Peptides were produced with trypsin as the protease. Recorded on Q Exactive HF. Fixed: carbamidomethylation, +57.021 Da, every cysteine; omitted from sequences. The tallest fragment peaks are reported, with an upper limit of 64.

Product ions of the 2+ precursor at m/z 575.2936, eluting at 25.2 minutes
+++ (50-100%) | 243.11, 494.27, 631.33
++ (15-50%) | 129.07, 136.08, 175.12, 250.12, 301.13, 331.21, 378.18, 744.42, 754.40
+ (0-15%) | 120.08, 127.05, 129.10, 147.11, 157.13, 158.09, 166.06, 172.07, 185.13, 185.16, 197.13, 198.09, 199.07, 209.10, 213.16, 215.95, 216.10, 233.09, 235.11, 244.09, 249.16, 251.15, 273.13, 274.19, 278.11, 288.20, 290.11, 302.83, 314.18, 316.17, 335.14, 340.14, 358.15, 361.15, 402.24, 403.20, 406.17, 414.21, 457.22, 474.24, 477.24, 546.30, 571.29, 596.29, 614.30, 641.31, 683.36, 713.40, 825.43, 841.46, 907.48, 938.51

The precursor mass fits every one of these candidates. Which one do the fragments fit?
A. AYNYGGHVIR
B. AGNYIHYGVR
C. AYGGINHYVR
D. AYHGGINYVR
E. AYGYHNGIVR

Answer: B (AGNYIHYGVR). Counting the matched b and y ions gives 3 for A, 11 for B, 3 for C, 3 for D and 3 for E.

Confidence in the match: 99%
Fragment annotation: 129.07 -> b2, 136.08 -> Y immonium, 158.09 -> y1-NH3, 172.07 -> int. GN, 175.12 -> y1, 243.11 -> b3, 250.12 -> int. NY-CO, 251.15 -> int. IH, 273.13 -> int. HY-CO, 274.19 -> y2, 278.11 -> int. NY, 301.13 -> int. HY, 314.18 -> y3-NH3, 316.17 -> y5++, 331.21 -> y3, 335.14 -> int. GNY, 378.18 -> a4, 406.17 -> b4, 414.21 -> int. YIH, 457.22 -> int. HYGV, 477.24 -> y4-NH3, 494.27 -> y4, 614.30 -> y5-NH3, 631.33 -> y5, 744.42 -> y6, 907.48 -> y7